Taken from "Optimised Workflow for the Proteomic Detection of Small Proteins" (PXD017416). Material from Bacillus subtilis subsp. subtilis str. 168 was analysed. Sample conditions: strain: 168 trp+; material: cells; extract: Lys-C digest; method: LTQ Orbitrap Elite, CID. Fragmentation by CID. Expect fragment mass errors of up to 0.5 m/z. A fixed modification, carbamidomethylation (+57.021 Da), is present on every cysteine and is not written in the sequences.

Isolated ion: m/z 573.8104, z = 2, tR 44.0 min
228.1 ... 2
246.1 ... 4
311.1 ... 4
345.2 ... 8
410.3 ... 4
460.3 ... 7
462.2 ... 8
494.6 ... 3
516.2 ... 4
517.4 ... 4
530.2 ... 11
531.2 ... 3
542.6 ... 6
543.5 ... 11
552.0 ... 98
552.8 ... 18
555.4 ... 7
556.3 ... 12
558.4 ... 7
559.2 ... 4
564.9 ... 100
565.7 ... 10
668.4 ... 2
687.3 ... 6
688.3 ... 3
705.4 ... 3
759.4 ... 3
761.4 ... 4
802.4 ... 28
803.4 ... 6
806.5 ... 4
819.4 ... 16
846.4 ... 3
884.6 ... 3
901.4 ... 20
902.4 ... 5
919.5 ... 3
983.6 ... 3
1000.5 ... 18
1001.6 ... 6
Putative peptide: [Carbamyl]-TRSAVEDVVK (0.85)
Calculated monoisotopic mass: 1145.6041 Da | Explained intensity: 48% | Cleavages seen: 7 of 9 | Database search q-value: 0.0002 | Source protein: Putative NAD(P)H nitroreductase YfkO (yfkO, O34475) | Residues: 210-219 | Neutral mass: 1145.606 Da
Ions assigned:
  246.1 y2 +VK
  345.2 y3 +V
  460.3 y4 +D
  759.4 y7 +AVE
  846.4 y8 +S
  558.4 b5
  687.3 b6 +E
  802.4 b7 +D
  901.4 b8 +V
  1000.5 b9 +V
  228.1 y2-H2O
  983.6 b9-NH3
  564.9 precursor-H2O²⁺
  803.4 b7 isotope
  902.4 b8 isotope
  1001.6 b9 isotope